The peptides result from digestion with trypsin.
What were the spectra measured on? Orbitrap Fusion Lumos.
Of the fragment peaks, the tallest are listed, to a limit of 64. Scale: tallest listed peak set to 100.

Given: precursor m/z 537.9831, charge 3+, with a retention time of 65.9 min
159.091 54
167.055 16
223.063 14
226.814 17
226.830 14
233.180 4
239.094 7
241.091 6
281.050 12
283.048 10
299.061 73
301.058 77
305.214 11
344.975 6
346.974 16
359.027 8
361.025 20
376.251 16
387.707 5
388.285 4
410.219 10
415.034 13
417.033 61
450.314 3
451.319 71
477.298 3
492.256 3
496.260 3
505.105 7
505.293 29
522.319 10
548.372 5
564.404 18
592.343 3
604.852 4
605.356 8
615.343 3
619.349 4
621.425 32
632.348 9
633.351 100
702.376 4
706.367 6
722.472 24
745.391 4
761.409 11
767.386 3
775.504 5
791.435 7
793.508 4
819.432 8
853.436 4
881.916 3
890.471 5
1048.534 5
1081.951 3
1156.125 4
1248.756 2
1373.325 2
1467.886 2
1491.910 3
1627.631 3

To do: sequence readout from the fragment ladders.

The 3+ precursor at m/z 537.9831 corresponds to a neutral mass of 1610.927 Da.

y series, read from the C-terminus, beginning at water plus a proton (19.018):
y1 451.319: +432.301 = K(+304.21)
y2 564.404: +113.085 = L/I
y3 621.425: +57.021 = G
y4 722.472: +101.047 = T
y5 793.508: +71.036 = A
From the end of the y ladder to the whole peptide (MH+): 818.43 = a gap of unknown composition

Start at 1.007 (a proton) and follow the b series from the N-terminus:
b1 376.251: +375.244 = A with the terminal +304.21
b2 505.293: +129.042 = E
b3 633.351: +128.058 = Q
b4 819.432: +186.081 = W
b5 890.471: +71.039 = A
b7 1048.534: +158.063 = tentatively A + S, or G + T, order unknown
MH+ minus water minus the last b ion: 545.39 = tentatively K(+304.21) + L/I, order unknown

We match the spectrum to [TMTpro]-AEQWATGLK[TMTpro], calculated mass 1610.928 Da. The ladders do not distinguish L from I.

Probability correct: 0.99
Peak identities: 159.091 imm. W, 305.214 cleaved tag, 376.251 b1, 451.319 y1, 477.298 a2, 505.293 b2, 564.404 y2, 605.356 a3, 615.343 b3-H2O, 621.425 y3, 633.351 b3, 722.472 y4, 775.504 y5-H2O, 791.435 a4, 793.508 y5, 819.432 b4, 890.471 b5, 1048.534 b7